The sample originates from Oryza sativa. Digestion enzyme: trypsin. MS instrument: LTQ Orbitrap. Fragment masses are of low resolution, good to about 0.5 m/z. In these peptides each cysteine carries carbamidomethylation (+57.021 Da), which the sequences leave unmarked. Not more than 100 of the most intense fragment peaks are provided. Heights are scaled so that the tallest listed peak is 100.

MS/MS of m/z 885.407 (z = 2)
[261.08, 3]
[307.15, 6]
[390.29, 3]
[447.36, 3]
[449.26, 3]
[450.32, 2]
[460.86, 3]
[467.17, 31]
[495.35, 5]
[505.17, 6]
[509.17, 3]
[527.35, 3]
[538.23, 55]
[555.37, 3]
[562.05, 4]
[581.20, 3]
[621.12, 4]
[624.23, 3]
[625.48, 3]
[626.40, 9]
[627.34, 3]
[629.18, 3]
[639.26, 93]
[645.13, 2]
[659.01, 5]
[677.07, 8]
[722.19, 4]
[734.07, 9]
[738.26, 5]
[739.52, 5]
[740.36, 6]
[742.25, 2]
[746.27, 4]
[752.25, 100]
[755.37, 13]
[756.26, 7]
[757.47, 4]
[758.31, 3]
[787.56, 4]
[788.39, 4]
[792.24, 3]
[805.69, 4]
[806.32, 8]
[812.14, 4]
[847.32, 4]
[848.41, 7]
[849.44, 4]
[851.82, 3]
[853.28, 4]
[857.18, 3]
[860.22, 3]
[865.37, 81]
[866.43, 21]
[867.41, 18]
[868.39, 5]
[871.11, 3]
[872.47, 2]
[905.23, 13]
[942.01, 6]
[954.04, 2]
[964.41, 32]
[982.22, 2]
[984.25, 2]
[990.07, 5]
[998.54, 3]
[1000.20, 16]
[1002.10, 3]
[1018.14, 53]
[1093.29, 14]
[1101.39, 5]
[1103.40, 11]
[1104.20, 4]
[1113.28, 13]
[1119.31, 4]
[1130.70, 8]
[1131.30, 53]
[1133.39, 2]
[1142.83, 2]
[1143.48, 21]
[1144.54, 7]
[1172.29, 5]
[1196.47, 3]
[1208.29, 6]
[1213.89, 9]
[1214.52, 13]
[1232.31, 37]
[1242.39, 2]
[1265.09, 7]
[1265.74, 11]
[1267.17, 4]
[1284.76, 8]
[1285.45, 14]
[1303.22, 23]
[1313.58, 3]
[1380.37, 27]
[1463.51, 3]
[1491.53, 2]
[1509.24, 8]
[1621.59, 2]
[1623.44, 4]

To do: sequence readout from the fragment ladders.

Precursor record: m/z 885.407 | charge 2+ | neutral mass 1768.799 Da.

Take water plus a proton (19.018) as the start and read the y series from the C-terminus:
y2 307.15: +288.13 = a gap that fits C(+57.02) + K/Q (order open)
y3 467.17: +160.02 = C(+57.02)
y4 538.23: +71.06 = A
y5 639.26: +101.03 = T
y6 752.25: +112.99 = L/I
y7 865.37: +113.12 = L/I
y8 964.41: +99.04 = V
y9 1093.29: +128.88 = E
y11 1265.74: +172.45 = a gap that fits A + T, or D + G (order open)
y12 1380.37: +114.63 = D
y13 1509.24: +128.87 = E
Gap from the last y ion to MH+: 260.57 = a gap that fits E + M, or F + L/I, or L/I + M(+15.99), or P + Y (order open)

b series, N-terminal end first, starting from the mass of a proton (1.007):
b2 261.08: +260.07 = a gap that fits E + M, or F + L/I, or L/I + M(+15.99), or P + Y (order open)
b4 505.17: +244.09 = a gap that fits D + E, or F + P, or L/I + M, or M(+15.99) + P (order open)
b5 562.05: +56.88 = G
b6 677.07: +115.02 = D
b7 806.32: +129.25 = E
b8 905.23: +98.91 = V
b9 1018.14: +112.91 = L/I
b10 1131.30: +113.16 = L/I
b11 1232.31: +101.01 = T
b13 1463.51: +231.20 = a gap that fits A + C(+57.02) (order open)
b14 1623.44: +159.93 = C(+57.02)
What remains between the final b ion and the whole peptide (MH+, less water)? 128.36 = K/Q

Reading, N- to C-terminus: <gap 260.07>EDGDEVLLTACC(K/Q) (unresolved stretches are given as masses). I and L are not distinguished.

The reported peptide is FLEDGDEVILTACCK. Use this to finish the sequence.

FL accounts for the 260.07 gap (calc. 260.152).
The peptide's calculated mass is 1768.801 Da.

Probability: 99%
Fragment matches: b2 (261.08), y2 (307.15), y3 (467.17), b4 (505.17), y4 (538.23), b5 (562.05), y5-H2O (621.12), y5 (639.26), b6-H2O (659.01), b6 (677.07), y6-H2O (734.07), y6 (752.25), y13++ (755.37), b7 (806.32), y7-H2O (847.32), y7 (865.37), y7 isotope (866.43), b8 (905.23), y8 (964.41), b9-H2O (1000.20), b9 (1018.14), y9 (1093.29), a10 (1103.40), b10-H2O (1113.28), b10 (1131.30), b11-H2O (1214.52), b11 (1232.31), y11 (1265.74), b12-H2O (1285.45), y12 (1380.37), b13 (1463.51), y13-H2O (1491.53), y13 (1509.24), b14 (1623.44)